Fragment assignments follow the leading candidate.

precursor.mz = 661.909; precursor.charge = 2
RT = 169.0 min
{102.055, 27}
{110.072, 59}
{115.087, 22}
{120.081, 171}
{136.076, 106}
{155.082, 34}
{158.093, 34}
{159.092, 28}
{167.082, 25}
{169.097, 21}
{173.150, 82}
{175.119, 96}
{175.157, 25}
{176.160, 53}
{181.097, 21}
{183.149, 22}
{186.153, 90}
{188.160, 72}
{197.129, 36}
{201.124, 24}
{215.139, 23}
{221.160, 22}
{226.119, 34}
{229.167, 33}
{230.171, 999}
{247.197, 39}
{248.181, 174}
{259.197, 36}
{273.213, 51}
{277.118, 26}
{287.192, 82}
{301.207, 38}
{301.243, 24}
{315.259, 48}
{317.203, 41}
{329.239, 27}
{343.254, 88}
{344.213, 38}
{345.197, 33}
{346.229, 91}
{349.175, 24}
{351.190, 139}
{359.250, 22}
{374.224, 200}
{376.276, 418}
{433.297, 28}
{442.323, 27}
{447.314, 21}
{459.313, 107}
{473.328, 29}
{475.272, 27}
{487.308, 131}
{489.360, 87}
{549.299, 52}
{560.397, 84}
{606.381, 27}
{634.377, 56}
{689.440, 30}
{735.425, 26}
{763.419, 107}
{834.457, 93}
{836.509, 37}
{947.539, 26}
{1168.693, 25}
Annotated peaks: 376.276 (y1 +K(+229.16)), 489.360 (y2 +L), 560.397 (y3 +A), 689.440 (y4 +E), 836.509 (y5 +F), 287.192 (b1 +(+229.16)-G), 374.224 (b2 +S), 487.308 (b3 +I), 634.377 (b4 +F), 763.419 (b5 +E), 834.457 (b6 +A), 947.539 (b7 +L), 359.250 (y1-NH3), 259.197 (a1), 346.229 (a2), 459.313 (a3), 606.381 (a4), 735.425 (a5), 102.055 (Imm-E), 120.081 (Imm-F), 230.171 (intact tag)
Suggested sequence: (+229.16)-GSIFEALK(+229.16) (0.99)
Elemental formula: C56[13C]8H105N11[15N]2O16; Theoretical neutral mass: 1321.8011 Da; Share of listed intensity explained: 59%; Backbone bonds with an ion: 7 of 7; Precursor neutral mass: 1321.803 Da; Peptide ends: one end was not made by the enzyme

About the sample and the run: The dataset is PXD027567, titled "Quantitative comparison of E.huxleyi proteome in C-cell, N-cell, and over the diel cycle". The sample analysed here came from Emiliania huxleyi. The proteins had been digested by trypsin. Peptides were fragmented with HCD and the spectra were recorded on Q Exactive HF.